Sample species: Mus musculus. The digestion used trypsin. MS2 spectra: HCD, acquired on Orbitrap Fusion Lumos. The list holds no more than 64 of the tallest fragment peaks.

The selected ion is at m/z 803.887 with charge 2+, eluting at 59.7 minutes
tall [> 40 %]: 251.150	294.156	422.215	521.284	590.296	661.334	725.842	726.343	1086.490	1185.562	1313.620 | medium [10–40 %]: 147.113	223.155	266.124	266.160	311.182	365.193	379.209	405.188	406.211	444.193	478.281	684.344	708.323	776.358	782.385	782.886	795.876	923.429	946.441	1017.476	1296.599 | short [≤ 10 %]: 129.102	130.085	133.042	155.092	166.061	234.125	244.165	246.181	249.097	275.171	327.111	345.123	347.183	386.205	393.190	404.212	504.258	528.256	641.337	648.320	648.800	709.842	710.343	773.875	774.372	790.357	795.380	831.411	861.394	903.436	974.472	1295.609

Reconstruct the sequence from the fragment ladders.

The precursor sits at m/z 803.887 with charge 2+, so the neutral mass is 1605.759 Da.

In the y series, reading runs from the C-terminus and begins at water plus a proton (19.018):
y1 147.113: +128.095 = K
y2 246.181: +99.068 = V
y3 406.211: +160.030 = C(+57.02)
y5 590.296: +184.085 = possibly P + S
y6 661.334: +71.038 = A
y7 776.358: +115.024 = D
y8 923.429: +147.071 = F
y9 1086.490: +163.061 = Y
y10 1185.562: +99.072 = V
y11 1313.620: +128.058 = Q
The gap from the last y ion to the whole peptide (MH+) is 293.15, which corresponds to possibly H + R

b series | from N-terminus | start H+ (1.007):
b2 294.156: +293.149 = possibly H + R
b3 422.215: +128.059 = Q
b4 521.284: +99.069 = V
b5 684.344: +163.060 = Y
b6 831.411: +147.067 = F
b7 946.441: +115.030 = D
b8 1017.476: +71.035 = A

So far the sequence reads [293.149]QVYFDA[184.085]C(cam)VK, with masses in place of the unread parts.

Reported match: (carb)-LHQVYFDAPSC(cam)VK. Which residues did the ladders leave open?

(carb)-LH weighs 293.149, for the gap of 293.149.
PS weighs 184.085, for the gap of 184.085.
Whole peptide: calculated 1605.761 Da, measured 1605.759.

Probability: 85%
Peak assignments:
m/z 129.10: a(1)
m/z 130.09: y(1)-NH3
m/z 133.04: imm. C(cam)
m/z 147.11: y(1)
m/z 246.18: y(2)
m/z 266.12: int HQ
m/z 266.16: a(2)
m/z 294.16: b(2)
m/z 327.11: int PSC(cam)-H2O
m/z 345.12: int PSC(cam)
m/z 365.19: int HQV
m/z 405.19: b(3)-NH3
m/z 406.21: y(3)
m/z 422.22: b(3)
m/z 444.19: int PSC(cam)V
m/z 504.26: b(4)-NH3
m/z 521.28: b(4)
m/z 528.26: int HQVY
m/z 590.30: y(5)
m/z 648.80: y(11)-NH3 2+
m/z 661.33: y(6)
m/z 684.34: b(5)
m/z 725.84: y(12) 2+
m/z 726.34: y(12) 2+ iso1
m/z 776.36: y(7)
m/z 795.38: p-NH3 2+
m/z 795.88: p-NH3 2+ iso1
m/z 831.41: b(6)
m/z 923.43: y(8)
m/z 946.44: b(7)
m/z 1017.48: b(8)
m/z 1086.49: y(9)
m/z 1185.56: y(10)
m/z 1295.61: y(11)-H2O
m/z 1296.60: y(11)-NH3
m/z 1313.62: y(11)